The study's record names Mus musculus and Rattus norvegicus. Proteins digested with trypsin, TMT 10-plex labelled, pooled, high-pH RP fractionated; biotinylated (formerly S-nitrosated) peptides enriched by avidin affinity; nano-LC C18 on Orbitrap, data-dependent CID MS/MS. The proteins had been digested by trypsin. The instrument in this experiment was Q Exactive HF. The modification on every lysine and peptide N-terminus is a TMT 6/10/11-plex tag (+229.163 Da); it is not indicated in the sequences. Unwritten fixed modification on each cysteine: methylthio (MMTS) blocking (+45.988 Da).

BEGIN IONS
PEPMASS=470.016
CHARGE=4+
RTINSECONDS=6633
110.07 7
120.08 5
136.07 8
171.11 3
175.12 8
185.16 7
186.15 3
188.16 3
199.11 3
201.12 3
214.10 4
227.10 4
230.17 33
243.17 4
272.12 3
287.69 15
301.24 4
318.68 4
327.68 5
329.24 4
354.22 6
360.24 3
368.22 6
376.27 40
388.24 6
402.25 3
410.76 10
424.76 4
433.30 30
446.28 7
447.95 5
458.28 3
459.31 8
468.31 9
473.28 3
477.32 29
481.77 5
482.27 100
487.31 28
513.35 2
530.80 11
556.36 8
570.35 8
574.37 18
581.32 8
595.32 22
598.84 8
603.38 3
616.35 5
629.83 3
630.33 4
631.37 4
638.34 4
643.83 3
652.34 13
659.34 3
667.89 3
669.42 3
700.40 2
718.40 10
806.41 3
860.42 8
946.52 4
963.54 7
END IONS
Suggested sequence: VRYSLDPENPTK
Conf.: almost certain
Other candidates: none found
Explained intensity: 63% | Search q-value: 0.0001 | Stretches of unproven order: Y3-S4
Peak annotations: 376.27: y1, 477.32: y2, 574.37: y3, 287.69: y3^2, 329.24: b1, 243.17: b2^2, 368.22: b4^2, 424.76: b5^2, 963.54: b6, 482.27: b6^2, 530.80: b7^2, 595.32: b8^2, 652.34: b9^2, 459.31: y2-H2O, 556.36: y3-H2O, 468.31: b2-NH3, 631.37: b3-NH3, 718.40: b4-NH3, 946.52: b6-NH3, 643.83: b9-NH3^2, 301.24: a1, 171.11: internal-PT-CO, 199.11: internal-PT, 201.12: internal-SL, 227.10: internal-PE, 136.07: Y immonium, 230.17: whole tag